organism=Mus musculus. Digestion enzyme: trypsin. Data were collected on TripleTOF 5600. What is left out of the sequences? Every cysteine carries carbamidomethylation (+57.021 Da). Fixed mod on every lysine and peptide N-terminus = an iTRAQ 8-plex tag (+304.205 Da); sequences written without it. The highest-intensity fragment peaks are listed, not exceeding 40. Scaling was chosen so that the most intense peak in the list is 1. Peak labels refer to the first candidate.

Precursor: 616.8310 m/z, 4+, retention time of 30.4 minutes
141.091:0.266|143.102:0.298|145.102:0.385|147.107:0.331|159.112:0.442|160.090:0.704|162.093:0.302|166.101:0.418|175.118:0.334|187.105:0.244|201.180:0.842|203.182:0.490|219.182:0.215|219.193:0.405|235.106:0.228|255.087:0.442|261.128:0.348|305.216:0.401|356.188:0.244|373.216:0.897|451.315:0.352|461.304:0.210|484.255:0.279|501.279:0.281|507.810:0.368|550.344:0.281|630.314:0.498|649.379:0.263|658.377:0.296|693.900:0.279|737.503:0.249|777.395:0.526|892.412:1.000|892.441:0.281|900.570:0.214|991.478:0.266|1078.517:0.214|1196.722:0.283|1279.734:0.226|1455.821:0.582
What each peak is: 175.118 y1 +R, 373.216 y3 +PT, 501.279 y4 +Q, 630.314 y5 +E, 777.395 y6 +F, 892.412 y7 +D, 991.478 y8 +V, 1078.517 y9 +S, 737.503 b1 +K, 900.570 b2 +Y, 507.810 b4(2+) +GG, 693.900 b8(2+), 356.188 y3-NH3, 484.255 y4-NH3, 1196.722 b6-H2O, 649.379 b7-H2O(2+), 1455.821 b9-H2O, 159.112 SV-CO internal, 187.105 SV internal
Leading candidate: KYGGISTASVDFEQPTR, probability 99%
Error: -11.0 ppm
Backbone bonds with an ion: 11 of 16
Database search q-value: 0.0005
Protein's organism: Mus musculus
Observed mass: 2463.295 Da
Residues the ladder does not order: I5-A8, P15-T16